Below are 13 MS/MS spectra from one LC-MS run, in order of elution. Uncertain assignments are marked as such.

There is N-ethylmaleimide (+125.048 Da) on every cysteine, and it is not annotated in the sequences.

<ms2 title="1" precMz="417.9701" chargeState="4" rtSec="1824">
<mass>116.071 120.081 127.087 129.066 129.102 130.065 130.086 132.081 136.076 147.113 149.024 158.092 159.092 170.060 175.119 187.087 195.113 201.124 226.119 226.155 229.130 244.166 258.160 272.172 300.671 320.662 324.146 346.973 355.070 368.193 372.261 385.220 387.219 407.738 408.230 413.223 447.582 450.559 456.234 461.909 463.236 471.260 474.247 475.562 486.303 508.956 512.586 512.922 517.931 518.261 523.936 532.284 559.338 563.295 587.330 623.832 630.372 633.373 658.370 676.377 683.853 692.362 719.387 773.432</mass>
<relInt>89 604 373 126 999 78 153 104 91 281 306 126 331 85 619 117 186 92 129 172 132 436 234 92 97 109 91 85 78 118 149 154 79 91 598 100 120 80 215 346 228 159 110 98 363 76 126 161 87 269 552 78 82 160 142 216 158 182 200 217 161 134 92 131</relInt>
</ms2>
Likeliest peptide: VWHKQDNQFNKPK (confidence 0.98)
Formula: C76H113N23O20
Intensity explained: 42%
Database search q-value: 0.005
Source protein: Insulin-degrading enzyme (Ide, P22817)
Taxon: Drosophila melanogaster
Residues the ladder does not order: K4-Q8
Fragment ions: y1-H2O (129.102), Imm-F (120.081), y12+++ (523.936), y2 (244.166), y4 (486.303), y11+++ (461.909), Imm-W (159.092), y1 (147.113), a2 (258.160), y10++ (623.832), y5 (633.373), y2-H2O (226.155), y11-NH3++ (683.853), y1-NH3 (130.086), y3 (372.261), y11++ (692.362)

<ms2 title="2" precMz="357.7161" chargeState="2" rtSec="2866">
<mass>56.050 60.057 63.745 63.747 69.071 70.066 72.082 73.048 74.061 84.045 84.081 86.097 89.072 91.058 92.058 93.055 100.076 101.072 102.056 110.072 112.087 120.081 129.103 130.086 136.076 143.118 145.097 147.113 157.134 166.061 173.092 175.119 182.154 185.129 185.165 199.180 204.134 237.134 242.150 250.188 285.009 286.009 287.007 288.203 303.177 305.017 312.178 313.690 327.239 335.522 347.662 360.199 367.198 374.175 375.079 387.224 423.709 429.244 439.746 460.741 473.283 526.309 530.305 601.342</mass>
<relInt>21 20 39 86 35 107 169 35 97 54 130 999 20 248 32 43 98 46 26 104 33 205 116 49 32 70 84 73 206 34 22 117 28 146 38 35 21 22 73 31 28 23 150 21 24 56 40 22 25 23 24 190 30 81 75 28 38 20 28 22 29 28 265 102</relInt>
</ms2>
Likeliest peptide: LAGIGAGR (confidence 0.95)
Formula: C30H55N11O9
Intensity explained: 42%
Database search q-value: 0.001
Source protein: Mediator of RNA polymerase II transcription subunit 13 (skd, Q7KTX8)
Taxon: Drosophila melanogaster
Residues the ladder does not order: A6-G7
Fragment ions: Imm-L/I (86.097), y6 (530.305), a2 (157.134), y4 (360.199), b2 (185.129), y1 (175.119), y7 (601.342), b3 (242.150), Imm-R-NH3 (112.087), y5 (473.283), y3 (303.177)

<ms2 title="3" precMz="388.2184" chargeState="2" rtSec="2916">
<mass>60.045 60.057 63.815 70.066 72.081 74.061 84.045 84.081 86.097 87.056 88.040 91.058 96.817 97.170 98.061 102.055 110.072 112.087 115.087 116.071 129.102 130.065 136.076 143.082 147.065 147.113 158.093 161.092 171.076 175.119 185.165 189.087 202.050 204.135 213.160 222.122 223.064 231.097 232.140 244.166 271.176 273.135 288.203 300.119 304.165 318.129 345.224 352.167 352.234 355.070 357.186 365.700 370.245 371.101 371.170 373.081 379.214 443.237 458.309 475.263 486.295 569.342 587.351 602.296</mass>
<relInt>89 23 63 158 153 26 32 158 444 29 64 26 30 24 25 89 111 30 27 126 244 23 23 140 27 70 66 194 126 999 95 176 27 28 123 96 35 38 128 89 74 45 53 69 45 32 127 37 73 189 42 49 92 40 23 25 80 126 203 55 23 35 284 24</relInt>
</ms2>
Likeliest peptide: STELIGR (confidence 0.65) / STELAVR (confidence 0.20)
Fragment ions, taking the likeliest candidate: y1 (175.119), Imm-L/I (86.097), y5 (587.351), y4 (458.309), a2 (161.092), b2 (189.087), y2 (232.140), y3 (345.224), b2-H2O (171.076), Imm-E (102.055), a1 (60.045), precursor-H2O++ (379.214), b3-H2O (300.119), y1-NH3 (158.093), internal TE (231.097), y5-H2O (569.342), Imm-E-H2O (84.045), b3 (318.129), Imm-R-NH3 (112.087), Imm-T (74.061)

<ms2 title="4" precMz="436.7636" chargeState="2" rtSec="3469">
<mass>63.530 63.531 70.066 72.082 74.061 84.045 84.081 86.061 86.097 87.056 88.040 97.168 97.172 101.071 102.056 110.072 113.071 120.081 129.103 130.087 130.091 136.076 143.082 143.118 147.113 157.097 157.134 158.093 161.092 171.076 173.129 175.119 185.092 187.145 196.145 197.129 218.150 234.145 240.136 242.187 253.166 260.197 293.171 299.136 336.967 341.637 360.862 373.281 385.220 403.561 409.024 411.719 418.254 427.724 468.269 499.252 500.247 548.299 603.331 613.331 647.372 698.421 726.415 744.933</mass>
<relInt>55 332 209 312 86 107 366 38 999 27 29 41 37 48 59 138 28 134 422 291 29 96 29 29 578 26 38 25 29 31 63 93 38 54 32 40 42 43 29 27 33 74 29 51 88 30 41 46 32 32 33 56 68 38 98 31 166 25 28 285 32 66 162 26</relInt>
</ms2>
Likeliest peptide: LRDDLIK (confidence 0.70)
Fragment ions: Imm-L/I (86.097), y1 (147.113), y1-H2O (129.103), Imm-K-NH3 (84.081), y1-NH3 (130.087), b5 (613.331), b4 (500.247), b6 (726.415), y2 (260.197), a6 (698.421), y3 (373.281), b2-NH3 (253.166), b3 (385.220), Imm-D (88.040), y5 (603.331), y2-H2O (242.187)

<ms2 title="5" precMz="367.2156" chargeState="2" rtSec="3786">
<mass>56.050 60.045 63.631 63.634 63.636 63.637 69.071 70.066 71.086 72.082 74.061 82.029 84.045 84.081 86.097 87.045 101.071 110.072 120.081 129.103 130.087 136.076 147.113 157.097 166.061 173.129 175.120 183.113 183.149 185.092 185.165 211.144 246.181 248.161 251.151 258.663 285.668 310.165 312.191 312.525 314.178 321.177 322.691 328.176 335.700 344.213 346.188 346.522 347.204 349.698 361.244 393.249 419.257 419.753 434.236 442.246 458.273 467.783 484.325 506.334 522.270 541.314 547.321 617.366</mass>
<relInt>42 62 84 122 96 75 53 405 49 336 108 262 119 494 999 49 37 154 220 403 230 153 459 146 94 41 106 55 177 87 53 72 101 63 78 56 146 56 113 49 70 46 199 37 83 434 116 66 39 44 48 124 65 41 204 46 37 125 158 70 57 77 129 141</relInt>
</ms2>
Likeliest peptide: unknown

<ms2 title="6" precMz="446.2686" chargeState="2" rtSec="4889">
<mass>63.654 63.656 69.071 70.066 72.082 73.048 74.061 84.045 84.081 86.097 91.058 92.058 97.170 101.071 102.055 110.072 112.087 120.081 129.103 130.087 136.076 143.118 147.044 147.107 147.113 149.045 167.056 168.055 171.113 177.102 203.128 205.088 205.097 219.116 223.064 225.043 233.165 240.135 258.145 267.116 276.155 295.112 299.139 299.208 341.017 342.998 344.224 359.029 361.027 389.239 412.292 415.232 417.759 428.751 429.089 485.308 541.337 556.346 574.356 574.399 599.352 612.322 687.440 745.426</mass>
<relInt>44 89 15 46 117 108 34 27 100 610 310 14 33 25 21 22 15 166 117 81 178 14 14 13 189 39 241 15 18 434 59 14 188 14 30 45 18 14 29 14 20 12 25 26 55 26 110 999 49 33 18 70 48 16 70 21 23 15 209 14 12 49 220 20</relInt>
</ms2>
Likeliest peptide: GFLGKLEK (confidence 0.90)
Formula: C42H70N10O11
Intensity explained: 48%
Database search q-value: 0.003
Source protein: N-terminal kinase-like protein (yata, Q9VAH7)
Taxon: Drosophila melanogaster
Residues the ladder does not order: G4-K5
Fragment ions: Imm-L/I (86.097), a2 (177.102), y6 (687.440), y5 (574.356), y1 (147.113), b2 (205.097), Imm-F (120.081), y1-H2O (129.103), y6++ (344.224), Imm-K-NH3 (84.081), y1-NH3 (130.087), y7++ (417.759), y3 (389.239), y2-H2O (258.145), Imm-E-H2O (84.045), internal LGK (299.208), Imm-E (102.055), b7 (745.426), y2 (276.155), internal LGKL (412.292), internal LG (171.113), y5-H2O (556.346), internal LG-CO (143.118), b6-NH3 (599.352)

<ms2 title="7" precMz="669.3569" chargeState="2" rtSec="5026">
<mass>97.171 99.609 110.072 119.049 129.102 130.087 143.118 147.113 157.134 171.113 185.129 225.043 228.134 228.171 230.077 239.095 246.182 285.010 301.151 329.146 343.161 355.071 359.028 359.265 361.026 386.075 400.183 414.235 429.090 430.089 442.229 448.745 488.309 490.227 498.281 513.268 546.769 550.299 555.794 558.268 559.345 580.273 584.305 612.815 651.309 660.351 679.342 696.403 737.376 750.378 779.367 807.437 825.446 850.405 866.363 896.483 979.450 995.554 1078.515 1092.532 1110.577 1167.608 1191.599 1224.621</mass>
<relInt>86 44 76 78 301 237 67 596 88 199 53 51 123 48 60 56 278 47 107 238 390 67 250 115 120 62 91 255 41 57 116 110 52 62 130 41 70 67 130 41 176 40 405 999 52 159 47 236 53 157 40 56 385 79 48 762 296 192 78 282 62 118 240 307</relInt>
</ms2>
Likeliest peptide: no confident match

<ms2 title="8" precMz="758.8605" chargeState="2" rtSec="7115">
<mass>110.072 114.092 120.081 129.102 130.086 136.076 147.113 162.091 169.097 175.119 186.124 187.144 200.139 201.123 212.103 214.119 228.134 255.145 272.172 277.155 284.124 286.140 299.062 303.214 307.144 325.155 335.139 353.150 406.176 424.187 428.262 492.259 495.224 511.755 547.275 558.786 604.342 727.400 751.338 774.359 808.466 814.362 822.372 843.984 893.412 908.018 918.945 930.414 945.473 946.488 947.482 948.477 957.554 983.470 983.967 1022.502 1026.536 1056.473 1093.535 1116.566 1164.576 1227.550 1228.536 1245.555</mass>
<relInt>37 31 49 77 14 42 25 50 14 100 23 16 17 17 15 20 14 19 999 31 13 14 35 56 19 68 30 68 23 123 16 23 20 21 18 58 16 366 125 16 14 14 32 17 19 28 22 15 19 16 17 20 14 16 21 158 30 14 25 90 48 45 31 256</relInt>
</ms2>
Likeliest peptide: no confident match

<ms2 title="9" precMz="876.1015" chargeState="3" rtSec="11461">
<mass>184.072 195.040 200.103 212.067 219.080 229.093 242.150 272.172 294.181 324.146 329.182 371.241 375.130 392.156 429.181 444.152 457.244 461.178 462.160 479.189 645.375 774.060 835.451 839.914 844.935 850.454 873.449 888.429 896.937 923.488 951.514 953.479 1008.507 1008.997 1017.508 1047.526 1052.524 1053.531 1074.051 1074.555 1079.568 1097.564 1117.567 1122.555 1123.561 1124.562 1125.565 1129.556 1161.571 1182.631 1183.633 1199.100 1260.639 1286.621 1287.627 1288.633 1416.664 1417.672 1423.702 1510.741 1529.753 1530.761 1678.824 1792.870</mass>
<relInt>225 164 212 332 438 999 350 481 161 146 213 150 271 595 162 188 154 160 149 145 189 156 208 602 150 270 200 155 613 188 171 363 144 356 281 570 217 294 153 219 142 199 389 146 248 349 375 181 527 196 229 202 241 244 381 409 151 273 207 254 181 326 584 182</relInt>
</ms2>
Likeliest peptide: not identified

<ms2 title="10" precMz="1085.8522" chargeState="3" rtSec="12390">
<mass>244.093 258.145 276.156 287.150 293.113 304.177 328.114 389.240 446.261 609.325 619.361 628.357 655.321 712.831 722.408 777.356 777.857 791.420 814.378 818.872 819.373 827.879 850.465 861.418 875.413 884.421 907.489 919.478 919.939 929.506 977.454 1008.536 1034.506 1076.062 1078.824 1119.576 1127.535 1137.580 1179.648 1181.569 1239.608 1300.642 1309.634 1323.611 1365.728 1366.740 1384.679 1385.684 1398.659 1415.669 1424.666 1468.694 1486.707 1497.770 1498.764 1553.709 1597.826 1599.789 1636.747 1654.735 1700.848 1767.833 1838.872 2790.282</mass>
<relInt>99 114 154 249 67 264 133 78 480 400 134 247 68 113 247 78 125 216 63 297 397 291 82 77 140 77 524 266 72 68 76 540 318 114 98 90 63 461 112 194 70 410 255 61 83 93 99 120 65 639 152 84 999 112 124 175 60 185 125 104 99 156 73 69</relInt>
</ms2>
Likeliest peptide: unknown

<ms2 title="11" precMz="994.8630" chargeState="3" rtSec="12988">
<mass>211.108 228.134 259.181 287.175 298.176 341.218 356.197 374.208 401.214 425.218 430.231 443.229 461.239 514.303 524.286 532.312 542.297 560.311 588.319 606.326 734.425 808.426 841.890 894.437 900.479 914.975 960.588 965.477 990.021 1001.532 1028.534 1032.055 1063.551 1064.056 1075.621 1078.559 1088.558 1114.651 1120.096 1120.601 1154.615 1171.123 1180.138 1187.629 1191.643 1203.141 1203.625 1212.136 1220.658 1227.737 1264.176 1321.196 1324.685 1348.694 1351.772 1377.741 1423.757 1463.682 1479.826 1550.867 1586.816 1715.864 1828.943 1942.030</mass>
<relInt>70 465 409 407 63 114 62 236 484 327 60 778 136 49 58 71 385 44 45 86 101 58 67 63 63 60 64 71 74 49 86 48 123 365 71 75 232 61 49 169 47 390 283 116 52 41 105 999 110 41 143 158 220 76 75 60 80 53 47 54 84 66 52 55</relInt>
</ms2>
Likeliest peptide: no reliable match

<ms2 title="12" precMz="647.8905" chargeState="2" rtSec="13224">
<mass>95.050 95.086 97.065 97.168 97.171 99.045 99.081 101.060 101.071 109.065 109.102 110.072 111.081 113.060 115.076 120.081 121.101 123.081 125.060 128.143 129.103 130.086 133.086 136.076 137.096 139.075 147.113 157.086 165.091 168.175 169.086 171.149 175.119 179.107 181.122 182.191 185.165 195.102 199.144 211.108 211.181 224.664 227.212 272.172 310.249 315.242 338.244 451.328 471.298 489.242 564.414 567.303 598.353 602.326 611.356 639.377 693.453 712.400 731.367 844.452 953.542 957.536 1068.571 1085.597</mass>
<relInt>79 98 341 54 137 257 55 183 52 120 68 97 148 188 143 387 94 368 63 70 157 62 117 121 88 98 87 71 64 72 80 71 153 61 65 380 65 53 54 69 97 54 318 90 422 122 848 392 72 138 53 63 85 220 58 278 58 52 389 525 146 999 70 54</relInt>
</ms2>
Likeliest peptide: unassigned

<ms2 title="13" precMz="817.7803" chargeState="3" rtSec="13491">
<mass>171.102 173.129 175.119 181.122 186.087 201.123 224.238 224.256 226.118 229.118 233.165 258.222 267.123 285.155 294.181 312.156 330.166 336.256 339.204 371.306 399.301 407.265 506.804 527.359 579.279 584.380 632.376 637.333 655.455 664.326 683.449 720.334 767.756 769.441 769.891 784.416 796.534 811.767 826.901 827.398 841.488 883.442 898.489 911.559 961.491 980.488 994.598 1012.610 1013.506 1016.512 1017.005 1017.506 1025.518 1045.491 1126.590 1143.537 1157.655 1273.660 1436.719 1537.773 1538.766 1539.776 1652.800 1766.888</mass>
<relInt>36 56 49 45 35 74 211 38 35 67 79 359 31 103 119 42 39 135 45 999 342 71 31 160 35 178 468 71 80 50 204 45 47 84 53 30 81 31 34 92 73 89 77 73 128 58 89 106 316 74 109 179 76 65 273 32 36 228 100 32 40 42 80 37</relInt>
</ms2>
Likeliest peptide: unknown

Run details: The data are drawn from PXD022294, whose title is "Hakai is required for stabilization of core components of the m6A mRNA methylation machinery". The sample material stems from Drosophila melanogaster. Recorded for this sample: strain: S2R+; material: cells; genotype: control knockdown (lacZ dsRNA). Proteins were cut into peptides with trypsin. Which instrument and fragmentation? Q Exactive Plus and HCD.